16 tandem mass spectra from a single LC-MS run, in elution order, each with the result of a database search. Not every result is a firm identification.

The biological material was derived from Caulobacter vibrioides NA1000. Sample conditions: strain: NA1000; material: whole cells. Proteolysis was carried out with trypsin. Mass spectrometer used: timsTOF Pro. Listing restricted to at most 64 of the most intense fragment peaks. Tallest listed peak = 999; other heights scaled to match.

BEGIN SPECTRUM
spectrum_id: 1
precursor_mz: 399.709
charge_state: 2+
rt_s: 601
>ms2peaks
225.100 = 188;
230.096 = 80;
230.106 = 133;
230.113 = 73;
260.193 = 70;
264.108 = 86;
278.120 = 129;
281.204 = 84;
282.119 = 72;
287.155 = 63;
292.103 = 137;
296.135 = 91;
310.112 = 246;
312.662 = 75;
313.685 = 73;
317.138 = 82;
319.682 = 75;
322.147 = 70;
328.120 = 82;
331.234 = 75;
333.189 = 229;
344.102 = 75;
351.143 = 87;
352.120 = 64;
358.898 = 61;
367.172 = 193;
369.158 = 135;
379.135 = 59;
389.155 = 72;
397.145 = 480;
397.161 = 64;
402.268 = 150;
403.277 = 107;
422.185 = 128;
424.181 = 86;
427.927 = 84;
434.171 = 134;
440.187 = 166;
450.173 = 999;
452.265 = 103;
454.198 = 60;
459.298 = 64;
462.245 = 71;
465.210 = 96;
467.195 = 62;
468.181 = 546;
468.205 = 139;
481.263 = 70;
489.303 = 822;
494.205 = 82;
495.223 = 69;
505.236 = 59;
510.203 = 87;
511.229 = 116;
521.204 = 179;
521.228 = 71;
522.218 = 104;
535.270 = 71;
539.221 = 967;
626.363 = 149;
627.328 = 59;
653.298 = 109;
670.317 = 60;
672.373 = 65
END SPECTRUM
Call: DGHSAALK (confidence 0.99)
Ion assignments: 450.173 b5-18; 539.221 b6; 489.303 y5; 468.181 b5; 397.145 b4; 310.112 b3; 333.189 y7-18^2; 367.172 internal HSAA; 521.204 b6-18; 440.187 a5; 402.268 y4; 626.363 y6; 292.103 b3-18; 296.135 internal HSA; 331.234 y3; 230.113 internal SAA; 313.685 y6^2; 282.119 a3; 260.193 y2; 379.135 b4-18

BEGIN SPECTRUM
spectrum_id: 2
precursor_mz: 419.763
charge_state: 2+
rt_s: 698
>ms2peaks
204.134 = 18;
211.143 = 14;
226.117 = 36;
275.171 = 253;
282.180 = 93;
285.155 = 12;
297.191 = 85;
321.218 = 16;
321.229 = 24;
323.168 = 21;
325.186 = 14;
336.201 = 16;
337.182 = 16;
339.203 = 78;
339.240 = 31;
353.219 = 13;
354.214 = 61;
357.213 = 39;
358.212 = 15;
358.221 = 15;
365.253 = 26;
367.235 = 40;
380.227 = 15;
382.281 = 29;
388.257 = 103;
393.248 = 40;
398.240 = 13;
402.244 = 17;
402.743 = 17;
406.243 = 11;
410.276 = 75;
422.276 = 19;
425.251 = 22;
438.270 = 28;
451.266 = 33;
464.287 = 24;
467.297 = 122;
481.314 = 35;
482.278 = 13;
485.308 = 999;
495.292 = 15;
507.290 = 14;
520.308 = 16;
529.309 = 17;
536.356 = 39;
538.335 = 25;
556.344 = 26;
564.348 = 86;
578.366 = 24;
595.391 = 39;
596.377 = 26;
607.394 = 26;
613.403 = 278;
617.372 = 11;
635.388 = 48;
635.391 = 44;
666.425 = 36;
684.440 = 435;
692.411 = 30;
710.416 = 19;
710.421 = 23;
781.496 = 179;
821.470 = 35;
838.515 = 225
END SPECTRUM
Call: GPAKPIAGK (confidence 0.99)
Ion assignments: 485.308 y5; 684.440 y7; 613.403 y6; 275.171 y3; 838.515 prec; 781.496 y8; 388.257 y4; 282.180 internal PIA; 564.348 b6; 297.191 internal PAK; 339.203 internal PIAG; 410.276 internal AKPI; 354.214 b4; 635.388 b7; 536.356 a6; 226.117 b3; 451.266 b5; 339.240 internal KPI; 692.411 b8; 596.377 y6-17; 607.394 a7; 578.366 internal PAKPIA; 204.134 y2; 336.201 b4-18; 337.182 b4-17; 211.143 internal PI; 617.372 b7-18

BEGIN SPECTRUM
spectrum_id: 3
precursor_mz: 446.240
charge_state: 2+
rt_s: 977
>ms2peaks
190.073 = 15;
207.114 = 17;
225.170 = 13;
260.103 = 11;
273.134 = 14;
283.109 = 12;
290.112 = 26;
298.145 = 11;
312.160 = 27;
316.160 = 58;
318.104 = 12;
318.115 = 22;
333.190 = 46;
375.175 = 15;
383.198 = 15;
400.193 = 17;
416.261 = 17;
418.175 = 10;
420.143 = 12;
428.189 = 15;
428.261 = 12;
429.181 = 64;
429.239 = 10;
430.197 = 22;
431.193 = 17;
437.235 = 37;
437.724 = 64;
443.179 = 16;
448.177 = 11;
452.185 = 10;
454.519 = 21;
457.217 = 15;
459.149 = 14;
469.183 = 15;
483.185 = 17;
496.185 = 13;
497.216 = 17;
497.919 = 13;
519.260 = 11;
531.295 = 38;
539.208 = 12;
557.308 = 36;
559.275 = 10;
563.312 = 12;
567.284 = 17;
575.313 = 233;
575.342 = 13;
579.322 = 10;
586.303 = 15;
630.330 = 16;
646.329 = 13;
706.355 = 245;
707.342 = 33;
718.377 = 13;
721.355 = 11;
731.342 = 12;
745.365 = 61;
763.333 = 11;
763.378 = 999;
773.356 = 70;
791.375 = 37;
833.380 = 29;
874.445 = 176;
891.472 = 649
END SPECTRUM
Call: KGMELSAR (confidence 0.99)
Ion assignments: 763.378 y7; 891.472 prec; 706.355 y6; 575.313 y5; 437.724 prec-17^2; 429.181 b4-17; 745.365 y7-18; 316.160 y3-17; 333.190 y3; 437.235 prec-18^2; 557.308 y5-18; 318.115 internal GME; 428.189 b4-18; 646.329 b6; 428.261 y4-18; 429.239 y4-17

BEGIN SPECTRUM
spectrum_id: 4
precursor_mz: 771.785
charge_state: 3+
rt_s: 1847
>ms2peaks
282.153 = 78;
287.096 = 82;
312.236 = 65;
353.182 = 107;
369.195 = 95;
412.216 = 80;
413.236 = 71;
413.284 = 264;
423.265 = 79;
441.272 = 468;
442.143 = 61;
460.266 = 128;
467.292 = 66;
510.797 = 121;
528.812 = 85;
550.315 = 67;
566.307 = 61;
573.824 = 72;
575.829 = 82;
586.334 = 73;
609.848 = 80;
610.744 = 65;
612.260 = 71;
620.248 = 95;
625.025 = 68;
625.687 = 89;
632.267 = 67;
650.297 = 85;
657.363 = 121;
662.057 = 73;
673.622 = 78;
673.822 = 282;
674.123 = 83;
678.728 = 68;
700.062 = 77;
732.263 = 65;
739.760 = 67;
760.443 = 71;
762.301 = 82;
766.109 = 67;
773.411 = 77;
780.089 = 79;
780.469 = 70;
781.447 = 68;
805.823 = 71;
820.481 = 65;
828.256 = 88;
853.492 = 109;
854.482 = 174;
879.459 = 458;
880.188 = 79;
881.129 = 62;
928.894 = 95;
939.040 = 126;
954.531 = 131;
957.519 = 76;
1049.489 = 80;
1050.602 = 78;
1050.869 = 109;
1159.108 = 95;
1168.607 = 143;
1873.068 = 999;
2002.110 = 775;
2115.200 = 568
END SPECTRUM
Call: VVLEPAAVKPGAQVTPVAAKPDR (confidence 0.90)
Ion assignments: 1873.068 y19; 2002.110 y20; 2115.200 y21; 441.272 b4; 954.531 y9; 657.363 y6; 853.492 y8; 423.265 b4-18; 586.334 y5; 766.109 prec-17^3; 820.481 b17-17^2

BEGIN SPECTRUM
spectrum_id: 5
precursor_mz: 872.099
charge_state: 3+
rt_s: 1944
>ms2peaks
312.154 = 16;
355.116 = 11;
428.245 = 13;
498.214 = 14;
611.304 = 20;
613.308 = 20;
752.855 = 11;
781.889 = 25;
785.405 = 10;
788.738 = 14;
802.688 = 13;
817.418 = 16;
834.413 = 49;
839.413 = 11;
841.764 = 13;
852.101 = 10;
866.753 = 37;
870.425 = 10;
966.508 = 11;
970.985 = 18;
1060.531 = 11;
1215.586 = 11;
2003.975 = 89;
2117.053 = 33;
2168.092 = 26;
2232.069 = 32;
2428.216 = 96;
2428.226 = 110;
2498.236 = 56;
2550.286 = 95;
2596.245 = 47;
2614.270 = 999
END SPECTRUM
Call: DAPVDLPHHAGELDVEREM[+15.9949]AGLAR (confidence 0.60)
Ion assignments: 2614.270 prec; 2428.216 y22; 2003.975 y18; 2117.053 y19; 2232.069 y20; 2168.092 y20-64; 611.304 b6; 498.214 b5; 839.413 b16-18^2

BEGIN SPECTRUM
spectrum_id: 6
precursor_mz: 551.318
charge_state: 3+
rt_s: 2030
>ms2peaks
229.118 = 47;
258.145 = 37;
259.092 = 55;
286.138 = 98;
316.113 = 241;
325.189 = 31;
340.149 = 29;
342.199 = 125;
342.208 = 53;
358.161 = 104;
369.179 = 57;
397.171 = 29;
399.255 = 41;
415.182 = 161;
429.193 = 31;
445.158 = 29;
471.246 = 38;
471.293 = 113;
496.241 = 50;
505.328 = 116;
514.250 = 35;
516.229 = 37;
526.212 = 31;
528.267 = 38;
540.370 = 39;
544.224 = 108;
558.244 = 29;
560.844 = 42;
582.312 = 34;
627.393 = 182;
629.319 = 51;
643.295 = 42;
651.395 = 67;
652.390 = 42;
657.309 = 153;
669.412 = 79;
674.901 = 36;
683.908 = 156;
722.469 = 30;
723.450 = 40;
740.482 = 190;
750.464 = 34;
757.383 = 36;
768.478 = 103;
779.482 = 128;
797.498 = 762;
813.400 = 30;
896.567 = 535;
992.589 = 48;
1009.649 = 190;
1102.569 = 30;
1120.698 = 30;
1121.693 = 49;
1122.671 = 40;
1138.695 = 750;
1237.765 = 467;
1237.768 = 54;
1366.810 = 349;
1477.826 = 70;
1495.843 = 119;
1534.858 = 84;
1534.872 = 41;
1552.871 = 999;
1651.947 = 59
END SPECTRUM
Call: VGEEVEIVGIRPVQK (confidence 0.99)
Ion assignments: 1552.871 y14; 797.498 y7; 1138.695 y10; 896.567 y8; 1237.765 y11; 1366.810 y12; 316.113 internal GEE; 1009.649 y9; 740.482 y6; 627.393 y5; 415.182 b4; 683.908 y12^2; 1495.843 y13; 505.328 y9^2; 471.293 y4; 358.161 internal EEV; 286.138 b3; 1534.858 y14-18; 1477.826 y13-18; 1651.947 prec; 259.092 internal EE; 496.241 b5-18; 229.118 internal EV; 560.844 y10-18^2; 643.295 b6; 399.255 y7^2; 723.450 y6-17; 471.246 internal EVEI; 258.145 a3; 674.901 y12-18^2; 514.250 b5; 325.189 internal PVQ; 1120.698 y10-18; 397.171 b4-18; 340.149 internal EEV-18

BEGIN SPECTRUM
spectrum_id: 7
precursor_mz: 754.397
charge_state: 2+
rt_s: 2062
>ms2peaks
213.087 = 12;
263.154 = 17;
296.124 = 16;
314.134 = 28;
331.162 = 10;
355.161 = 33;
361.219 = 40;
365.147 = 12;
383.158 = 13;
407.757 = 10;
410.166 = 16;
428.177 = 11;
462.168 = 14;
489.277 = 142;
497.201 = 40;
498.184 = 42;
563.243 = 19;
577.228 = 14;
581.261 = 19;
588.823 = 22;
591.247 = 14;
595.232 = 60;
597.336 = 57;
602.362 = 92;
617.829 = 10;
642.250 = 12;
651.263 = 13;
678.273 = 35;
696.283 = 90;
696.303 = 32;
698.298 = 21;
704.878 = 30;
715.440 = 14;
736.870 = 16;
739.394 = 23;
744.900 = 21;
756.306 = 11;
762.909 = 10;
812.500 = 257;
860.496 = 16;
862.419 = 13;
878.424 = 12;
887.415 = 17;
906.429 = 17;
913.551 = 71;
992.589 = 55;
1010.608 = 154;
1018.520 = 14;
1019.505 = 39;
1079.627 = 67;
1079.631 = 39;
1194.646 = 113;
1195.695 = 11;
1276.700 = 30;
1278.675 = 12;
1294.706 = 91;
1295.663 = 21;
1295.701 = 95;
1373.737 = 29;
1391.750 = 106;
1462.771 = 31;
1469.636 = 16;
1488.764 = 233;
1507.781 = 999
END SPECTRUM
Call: AEAAGPSQPPLTARAA (confidence 0.60)
Ion assignments: 1507.781 prec; 489.277 y5; 602.362 y6; 1019.505 b11; 906.429 b10

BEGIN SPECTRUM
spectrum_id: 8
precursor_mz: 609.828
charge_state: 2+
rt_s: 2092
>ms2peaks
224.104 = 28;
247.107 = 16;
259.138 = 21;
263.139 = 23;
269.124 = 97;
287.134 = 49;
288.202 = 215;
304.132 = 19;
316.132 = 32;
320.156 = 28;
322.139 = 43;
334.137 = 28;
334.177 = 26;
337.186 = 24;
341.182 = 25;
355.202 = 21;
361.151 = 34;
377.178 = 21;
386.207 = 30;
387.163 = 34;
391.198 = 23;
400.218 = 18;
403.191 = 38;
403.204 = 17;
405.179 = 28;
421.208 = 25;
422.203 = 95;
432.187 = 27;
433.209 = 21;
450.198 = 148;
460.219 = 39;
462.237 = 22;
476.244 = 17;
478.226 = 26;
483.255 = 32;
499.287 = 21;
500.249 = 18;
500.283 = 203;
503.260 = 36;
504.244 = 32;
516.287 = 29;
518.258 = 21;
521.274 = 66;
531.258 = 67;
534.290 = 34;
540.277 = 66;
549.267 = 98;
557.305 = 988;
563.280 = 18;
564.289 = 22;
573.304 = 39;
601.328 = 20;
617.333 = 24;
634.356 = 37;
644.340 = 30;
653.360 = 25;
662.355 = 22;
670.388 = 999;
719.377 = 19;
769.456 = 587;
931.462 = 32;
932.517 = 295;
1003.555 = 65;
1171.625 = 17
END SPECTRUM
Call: GASAYVLGPDLR (confidence 0.99)
Ion assignments: 670.388 y6; 557.305 y5; 769.456 y7; 932.517 y8; 288.202 y2; 500.283 y4; 450.198 b5; 549.267 b6; 269.124 b4-18; 422.203 a5; 531.258 b6-18; 521.274 a6; 540.277 y5-17; 1003.555 y9; 287.134 b4; 322.139 internal SAY; 634.356 a7; 483.255 y4-17; 386.207 y3-17; 644.340 b7-18; 432.187 b5-18; 334.177 internal AYV; 421.208 internal SAYV; 653.360 y6-17; 263.139 internal YV; 662.355 b7; 259.138 a4; 304.132 internal SAY-18; 719.377 b8

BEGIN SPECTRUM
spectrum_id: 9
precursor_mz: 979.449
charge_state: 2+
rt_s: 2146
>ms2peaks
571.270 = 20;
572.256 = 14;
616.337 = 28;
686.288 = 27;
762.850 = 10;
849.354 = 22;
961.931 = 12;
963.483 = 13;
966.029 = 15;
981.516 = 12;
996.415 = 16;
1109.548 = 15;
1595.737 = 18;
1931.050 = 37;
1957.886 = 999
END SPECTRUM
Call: GAFSAHDYFMTNPSLSGR (confidence 0.90)
Ion assignments: 1957.886 prec; 616.337 y6; 686.288 b7; 849.354 b8; 571.270 b6; 1595.737 y14; 996.415 b9; 1109.548 y10; 762.850 y13^2

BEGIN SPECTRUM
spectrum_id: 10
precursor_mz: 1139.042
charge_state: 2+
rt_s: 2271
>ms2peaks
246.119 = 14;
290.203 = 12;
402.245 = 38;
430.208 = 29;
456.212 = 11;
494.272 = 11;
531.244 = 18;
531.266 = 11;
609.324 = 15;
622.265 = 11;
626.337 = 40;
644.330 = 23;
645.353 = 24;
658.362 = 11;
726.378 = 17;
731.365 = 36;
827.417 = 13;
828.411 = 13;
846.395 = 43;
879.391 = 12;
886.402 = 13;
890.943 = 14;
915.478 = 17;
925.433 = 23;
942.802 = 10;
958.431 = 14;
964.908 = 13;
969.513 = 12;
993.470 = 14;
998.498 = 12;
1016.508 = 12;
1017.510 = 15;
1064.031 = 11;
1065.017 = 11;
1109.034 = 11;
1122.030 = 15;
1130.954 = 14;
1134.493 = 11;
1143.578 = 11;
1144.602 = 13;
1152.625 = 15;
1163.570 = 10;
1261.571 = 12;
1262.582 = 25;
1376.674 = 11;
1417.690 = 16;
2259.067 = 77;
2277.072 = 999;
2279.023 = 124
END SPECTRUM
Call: SWGVTLSDGIGSSDSNGPGTNIR (confidence 0.90)
Ion assignments: 2277.072 prec; 846.395 b8; 626.337 b6-18; 402.245 y3; 731.365 b7; 430.208 b4; 644.330 b6; 915.478 y9; 1017.510 b10 iso1; 246.119 a2; 993.470 y21-18^2; 1261.571 y13; 998.498 b10-18; 1016.508 b10; 531.266 b5

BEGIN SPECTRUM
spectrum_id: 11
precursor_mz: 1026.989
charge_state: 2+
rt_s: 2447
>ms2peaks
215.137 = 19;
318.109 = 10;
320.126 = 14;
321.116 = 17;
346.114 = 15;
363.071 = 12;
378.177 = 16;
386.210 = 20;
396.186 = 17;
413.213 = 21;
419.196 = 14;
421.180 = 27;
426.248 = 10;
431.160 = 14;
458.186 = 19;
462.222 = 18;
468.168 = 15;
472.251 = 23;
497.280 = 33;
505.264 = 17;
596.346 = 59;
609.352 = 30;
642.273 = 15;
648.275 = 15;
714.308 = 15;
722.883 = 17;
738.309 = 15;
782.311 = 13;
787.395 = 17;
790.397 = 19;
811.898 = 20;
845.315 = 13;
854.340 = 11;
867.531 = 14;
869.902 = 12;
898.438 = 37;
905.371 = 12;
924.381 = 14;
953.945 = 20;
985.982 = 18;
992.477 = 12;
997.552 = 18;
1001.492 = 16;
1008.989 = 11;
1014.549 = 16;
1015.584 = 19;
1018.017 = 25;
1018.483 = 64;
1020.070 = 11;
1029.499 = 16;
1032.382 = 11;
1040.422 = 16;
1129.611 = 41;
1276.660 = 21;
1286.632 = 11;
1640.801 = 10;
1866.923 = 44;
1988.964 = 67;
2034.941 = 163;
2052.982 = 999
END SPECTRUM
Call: ADAGVDM[+15.9949]TFDFGTLVAHAAK (confidence 0.90)
Ion assignments: 2052.982 prec; 1018.483 prec-17^2; 596.346 y6; 1866.923 y18; 1129.611 y11; 898.438 y17^2; 497.280 y5; 1276.660 y12; 953.945 b19^2; 997.552 y10-17; 396.186 b5-18; 924.381 b9; 426.248 y4

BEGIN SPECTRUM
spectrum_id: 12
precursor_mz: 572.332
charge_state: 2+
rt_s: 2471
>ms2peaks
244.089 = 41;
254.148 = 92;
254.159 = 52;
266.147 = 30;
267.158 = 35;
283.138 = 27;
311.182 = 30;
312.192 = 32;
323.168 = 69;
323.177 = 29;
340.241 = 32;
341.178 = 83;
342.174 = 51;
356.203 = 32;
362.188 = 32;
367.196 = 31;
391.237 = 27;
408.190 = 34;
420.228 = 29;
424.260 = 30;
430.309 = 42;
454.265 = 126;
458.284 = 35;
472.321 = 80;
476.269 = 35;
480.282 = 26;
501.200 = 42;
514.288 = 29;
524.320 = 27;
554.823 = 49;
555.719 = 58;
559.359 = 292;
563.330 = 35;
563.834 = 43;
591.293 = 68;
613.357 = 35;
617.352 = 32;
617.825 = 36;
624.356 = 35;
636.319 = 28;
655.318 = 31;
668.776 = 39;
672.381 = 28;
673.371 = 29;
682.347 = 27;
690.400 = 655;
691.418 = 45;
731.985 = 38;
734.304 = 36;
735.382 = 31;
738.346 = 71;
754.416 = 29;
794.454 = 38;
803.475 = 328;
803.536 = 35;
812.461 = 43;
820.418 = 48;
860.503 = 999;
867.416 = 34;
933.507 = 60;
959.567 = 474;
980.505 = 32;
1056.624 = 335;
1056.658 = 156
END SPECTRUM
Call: SPVGLMSLAIR (confidence 0.99)
Ion assignments: 860.503 y8; 690.400 y6; 959.567 y9; 1056.624 y10; 803.475 y7; 559.359 y5; 454.265 b5; 254.148 internal PVG; 341.178 b4; 472.321 y4; 323.168 b4-18; 563.834 prec-18^2 iso1; 563.330 prec-18^2; 266.147 b3-18; 673.371 y6-17; 672.381 y6-18; 480.282 y9^2

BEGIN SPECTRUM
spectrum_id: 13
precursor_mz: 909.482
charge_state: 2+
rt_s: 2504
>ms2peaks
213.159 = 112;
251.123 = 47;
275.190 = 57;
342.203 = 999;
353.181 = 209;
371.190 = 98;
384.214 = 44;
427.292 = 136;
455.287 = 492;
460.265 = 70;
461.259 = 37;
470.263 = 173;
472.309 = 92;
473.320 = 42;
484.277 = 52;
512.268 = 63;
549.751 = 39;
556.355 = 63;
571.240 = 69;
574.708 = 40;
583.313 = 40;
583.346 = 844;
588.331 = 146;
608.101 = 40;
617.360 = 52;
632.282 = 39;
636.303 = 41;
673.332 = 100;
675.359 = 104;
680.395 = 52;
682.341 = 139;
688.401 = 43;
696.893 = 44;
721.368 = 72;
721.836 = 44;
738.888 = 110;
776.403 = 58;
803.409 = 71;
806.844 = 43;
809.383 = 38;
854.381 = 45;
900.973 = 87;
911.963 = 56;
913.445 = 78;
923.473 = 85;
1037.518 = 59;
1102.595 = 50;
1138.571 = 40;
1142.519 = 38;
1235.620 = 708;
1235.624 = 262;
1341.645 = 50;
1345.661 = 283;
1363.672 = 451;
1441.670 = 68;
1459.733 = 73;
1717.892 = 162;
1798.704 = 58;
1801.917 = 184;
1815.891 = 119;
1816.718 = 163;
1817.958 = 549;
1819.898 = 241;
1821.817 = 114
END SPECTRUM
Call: VIEIQPTNFTSQWVR (confidence 0.99)
Ion assignments: 342.203 b3; 583.346 b5; 1235.620 y10; 1817.958 prec; 455.287 b4; 1363.672 y11; 1345.661 y11-18; 353.181 internal EIQ-18; 588.331 y4; 682.341 y11^2; 427.292 a4; 213.159 b2; 738.888 y12^2; 675.359 y5; 673.332 y11-18^2; 371.190 internal EIQ; 900.973 prec-17^2; 923.473 y7; 1459.733 y12-17; 803.409 y13^2; 460.265 y3; 1037.518 y8; 776.403 y6; 680.395 b6; 484.277 internal IEIQ; 1341.645 b12-17; 1138.571 y9

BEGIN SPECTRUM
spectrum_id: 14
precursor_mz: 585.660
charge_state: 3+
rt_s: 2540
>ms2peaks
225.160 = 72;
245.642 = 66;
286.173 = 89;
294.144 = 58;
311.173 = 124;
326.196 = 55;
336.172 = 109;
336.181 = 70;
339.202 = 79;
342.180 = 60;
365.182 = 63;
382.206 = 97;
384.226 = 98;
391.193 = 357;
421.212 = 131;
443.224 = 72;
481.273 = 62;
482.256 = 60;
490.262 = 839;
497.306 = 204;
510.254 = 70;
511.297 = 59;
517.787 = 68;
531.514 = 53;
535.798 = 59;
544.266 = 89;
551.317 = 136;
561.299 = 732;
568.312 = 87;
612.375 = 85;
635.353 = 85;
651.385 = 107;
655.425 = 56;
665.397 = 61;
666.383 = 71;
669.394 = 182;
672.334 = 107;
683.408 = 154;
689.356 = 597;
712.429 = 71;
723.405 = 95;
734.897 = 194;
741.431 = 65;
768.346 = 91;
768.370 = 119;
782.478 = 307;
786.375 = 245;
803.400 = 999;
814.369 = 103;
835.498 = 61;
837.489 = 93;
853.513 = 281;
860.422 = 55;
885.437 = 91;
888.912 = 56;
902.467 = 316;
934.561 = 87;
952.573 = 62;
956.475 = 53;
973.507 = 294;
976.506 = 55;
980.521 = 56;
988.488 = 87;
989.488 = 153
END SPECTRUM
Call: GIVNLTALAVNQAVSER (confidence 0.99)
Ion assignments: 803.400 y7; 490.262 y4; 561.299 y5; 689.356 y6; 391.193 y3; 902.467 y8; 782.478 b8; 973.507 y9; 853.513 b9; 786.375 y7-17; 497.306 b5; 734.897 y14-17^2; 669.394 b7; 651.385 b7-18; 672.334 y6-17; 384.226 b4; 885.437 y8-17; 544.266 y5-17; 934.561 b10-18; 443.224 y8-17^2; 336.181 y6-18^2; 952.573 b10; 835.498 b9-18; 956.475 y9-17

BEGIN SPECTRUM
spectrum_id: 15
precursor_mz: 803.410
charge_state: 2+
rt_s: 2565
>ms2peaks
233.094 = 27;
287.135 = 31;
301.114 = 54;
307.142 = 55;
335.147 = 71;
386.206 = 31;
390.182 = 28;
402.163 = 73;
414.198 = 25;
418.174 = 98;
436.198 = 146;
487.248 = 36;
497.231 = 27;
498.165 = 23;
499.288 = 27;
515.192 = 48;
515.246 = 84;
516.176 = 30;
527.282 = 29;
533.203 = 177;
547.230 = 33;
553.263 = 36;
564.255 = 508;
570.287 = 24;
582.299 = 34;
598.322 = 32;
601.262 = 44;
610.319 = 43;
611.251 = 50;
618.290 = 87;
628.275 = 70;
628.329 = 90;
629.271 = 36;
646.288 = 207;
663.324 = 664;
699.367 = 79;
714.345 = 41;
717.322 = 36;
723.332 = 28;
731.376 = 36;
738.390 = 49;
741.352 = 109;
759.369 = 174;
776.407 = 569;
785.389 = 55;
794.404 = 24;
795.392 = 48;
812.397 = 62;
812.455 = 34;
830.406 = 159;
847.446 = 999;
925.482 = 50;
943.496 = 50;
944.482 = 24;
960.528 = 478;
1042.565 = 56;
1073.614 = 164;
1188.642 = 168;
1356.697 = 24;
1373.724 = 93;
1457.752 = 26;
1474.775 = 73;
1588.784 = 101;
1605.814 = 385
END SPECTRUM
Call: MTGQDLLALVQTC[+57.0215]R (confidence 0.99)
Ion assignments: 847.446 y7; 663.324 y5; 776.407 y6; 564.255 y4; 960.528 y8; 1605.814 prec; 646.288 b6; 533.203 b5; 759.369 b7; 1188.642 y10; 1073.614 y9; 830.406 b8; 436.198 y3; 741.352 b7-18; 418.174 b4; 1373.724 y12; 618.290 a6; 1474.775 y13; 402.163 internal TGQD; 335.147 y2; 628.275 b6-18; 812.397 b8-18; 1042.565 b10; 301.114 internal GQD; 925.482 b9-18; 943.496 b9; 515.192 b5-18; 731.376 a7; 547.230 y4-17; 287.135 internal TGQ; 516.176 b5-17; 390.182 a4; 233.094 b2; 1457.752 y13-17; 414.198 internal GQDL; 1356.697 y12-17; 794.404 prec-18^2

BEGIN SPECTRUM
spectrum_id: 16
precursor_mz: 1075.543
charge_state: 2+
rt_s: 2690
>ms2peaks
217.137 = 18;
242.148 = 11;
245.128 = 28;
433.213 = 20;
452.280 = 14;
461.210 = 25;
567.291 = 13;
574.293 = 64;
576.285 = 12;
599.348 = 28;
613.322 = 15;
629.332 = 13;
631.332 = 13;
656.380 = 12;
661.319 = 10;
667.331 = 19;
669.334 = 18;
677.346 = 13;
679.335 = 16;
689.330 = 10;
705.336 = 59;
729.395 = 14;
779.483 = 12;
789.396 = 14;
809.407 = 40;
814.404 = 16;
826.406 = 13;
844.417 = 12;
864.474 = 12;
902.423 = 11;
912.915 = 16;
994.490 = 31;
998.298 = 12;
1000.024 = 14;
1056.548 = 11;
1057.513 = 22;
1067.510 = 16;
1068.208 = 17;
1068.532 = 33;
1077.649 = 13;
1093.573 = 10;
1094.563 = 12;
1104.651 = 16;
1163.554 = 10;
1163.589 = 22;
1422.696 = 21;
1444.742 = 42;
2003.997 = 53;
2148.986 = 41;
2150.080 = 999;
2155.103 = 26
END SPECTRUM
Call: FPQILEDDVVGQAATDLYR (confidence 0.90)
Ion assignments: 809.407 y7; 994.490 y9; 599.348 b5; 245.128 b2; 1057.513 b9; 1422.696 y13; 667.331 y5; 217.137 a2; 826.406 b7-17; 1093.573 y10